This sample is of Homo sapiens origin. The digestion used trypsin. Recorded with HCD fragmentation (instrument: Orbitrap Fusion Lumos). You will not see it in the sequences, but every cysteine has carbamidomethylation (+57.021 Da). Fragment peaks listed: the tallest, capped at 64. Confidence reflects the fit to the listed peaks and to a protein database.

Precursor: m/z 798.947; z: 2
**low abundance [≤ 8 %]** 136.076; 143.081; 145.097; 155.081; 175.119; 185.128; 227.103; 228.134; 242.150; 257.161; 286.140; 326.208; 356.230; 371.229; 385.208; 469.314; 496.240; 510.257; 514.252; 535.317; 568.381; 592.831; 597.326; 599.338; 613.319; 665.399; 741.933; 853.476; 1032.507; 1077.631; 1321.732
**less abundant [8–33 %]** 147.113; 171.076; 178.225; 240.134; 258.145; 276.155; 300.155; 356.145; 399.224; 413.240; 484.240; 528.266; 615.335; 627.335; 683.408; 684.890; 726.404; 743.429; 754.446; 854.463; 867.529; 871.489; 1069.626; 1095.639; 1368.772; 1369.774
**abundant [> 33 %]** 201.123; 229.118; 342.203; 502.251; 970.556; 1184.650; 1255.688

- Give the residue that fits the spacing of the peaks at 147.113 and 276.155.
  The observed gap, 129.042, agrees with the residue mass of glutamate (E), 129.043.

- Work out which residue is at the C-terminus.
  Lysine, symbol K.

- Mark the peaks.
  147.113 y1, 185.128 int(LA), 201.123 a2, 227.103 int(PE), 228.134 int(VQ), 229.118 b2, 257.161 int(QK), 258.145 y2-H2O, 276.155 y2, 286.140 int(ADV), 300.155 int(LAD), 342.203 b3, 356.145 int(PEE), 356.230 int(VQK), 385.208 int(ADVV), 399.224 int(LADV), 413.240 b4, 469.314 int(VQKL), 484.240 y4-H2O, 502.251 y4, 510.257 b5-H2O, 528.266 b5, 535.317 y9++, 592.831 y10++, 597.326 y5-H2O, 599.338 a6, 615.335 y5, 627.335 b6, 684.890 y12++, 726.404 b7, 743.429 y6, 853.476 y7-H2O, 854.463 b8, 871.489 y7, 970.556 y8, 1069.626 y9, 1077.631 b10-H2O, 1095.639 b10, 1184.650 y10, 1255.688 y11, 1321.732 b12, 1368.772 y12, 1369.774 y12 iso1

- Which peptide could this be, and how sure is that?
  1) DILADVVQKLPEEK | 0.99

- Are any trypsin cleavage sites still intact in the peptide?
  Total missed: 1 (after K9).